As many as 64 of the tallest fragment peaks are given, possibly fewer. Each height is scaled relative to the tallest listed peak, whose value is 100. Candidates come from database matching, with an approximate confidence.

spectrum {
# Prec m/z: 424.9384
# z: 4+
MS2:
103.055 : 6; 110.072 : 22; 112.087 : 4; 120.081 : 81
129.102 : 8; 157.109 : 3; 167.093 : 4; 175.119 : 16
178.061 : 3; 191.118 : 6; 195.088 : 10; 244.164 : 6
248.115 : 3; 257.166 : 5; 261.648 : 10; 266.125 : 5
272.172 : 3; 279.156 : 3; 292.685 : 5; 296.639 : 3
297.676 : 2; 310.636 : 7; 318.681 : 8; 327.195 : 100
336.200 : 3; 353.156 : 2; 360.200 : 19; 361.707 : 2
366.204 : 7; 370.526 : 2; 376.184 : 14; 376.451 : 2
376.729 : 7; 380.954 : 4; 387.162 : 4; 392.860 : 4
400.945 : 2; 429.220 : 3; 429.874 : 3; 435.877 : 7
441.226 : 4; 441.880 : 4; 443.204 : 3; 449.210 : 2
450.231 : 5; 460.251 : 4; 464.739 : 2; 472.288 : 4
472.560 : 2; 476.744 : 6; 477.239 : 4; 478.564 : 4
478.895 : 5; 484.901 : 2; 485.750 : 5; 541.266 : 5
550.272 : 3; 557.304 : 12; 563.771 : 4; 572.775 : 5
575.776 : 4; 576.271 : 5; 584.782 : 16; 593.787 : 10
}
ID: not identified

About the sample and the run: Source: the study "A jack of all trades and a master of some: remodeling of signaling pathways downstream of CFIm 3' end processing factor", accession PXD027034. Biological source: Homo sapiens. Experimental condition: material: cultured cells (cell line). Run on Q Exactive HF.